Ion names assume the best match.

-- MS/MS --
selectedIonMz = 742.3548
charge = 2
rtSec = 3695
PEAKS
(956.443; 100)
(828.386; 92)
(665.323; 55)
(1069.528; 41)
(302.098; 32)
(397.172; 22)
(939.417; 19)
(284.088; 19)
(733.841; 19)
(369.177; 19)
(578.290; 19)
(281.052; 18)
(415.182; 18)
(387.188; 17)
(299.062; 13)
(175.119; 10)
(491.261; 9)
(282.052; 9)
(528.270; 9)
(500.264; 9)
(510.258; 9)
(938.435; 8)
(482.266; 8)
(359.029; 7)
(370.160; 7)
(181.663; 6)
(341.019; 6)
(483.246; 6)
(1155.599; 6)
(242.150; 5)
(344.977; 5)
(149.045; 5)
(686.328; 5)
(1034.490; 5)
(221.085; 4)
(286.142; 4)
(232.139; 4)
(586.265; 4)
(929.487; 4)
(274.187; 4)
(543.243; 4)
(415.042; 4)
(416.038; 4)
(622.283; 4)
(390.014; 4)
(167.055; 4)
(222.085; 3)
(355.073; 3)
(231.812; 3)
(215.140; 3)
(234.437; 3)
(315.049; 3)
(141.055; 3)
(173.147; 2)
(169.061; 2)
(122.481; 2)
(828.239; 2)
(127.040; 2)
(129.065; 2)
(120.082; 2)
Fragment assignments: 169.061 (b2-H2O); 175.119 (y1); 232.139 (y2); 242.150 (int. LQ); 284.088 (b3-H2O); 286.142 (int. GDL); 302.098 (b3); 387.188 (a4); 397.172 (b4-H2O); 415.182 (b4); 491.261 (y5); 510.258 (b5-H2O); 528.270 (b5); 578.290 (y6); 665.323 (y7); 733.841 (prec-NH3(2+)); 828.386 (y8); 938.435 (y9-H2O); 939.417 (y9-NH3); 956.443 (y9); 1069.528 (y10)
Candidate peptides: {"EGDLLQYSSGTTGR": "99%"}
PTMs: none; Formula: C61H98N18O25; Precursor mass error: -0.0 ppm; Intensity explained: 71%; Protein match: Probable fatty-acid-CoA ligase FadD4 (Fatty-acid-CoA synthetase) (Fatty-acid-CoA synthase) (fadD4, P96396); Residues: 185-198

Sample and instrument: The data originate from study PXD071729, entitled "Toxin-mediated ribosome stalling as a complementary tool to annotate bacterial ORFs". Sampled organism(s): Mycobacterium tuberculosis H37Rv. Enzymatic digestion was performed using trypsin. The measurements were made on Orbitrap Eclipse.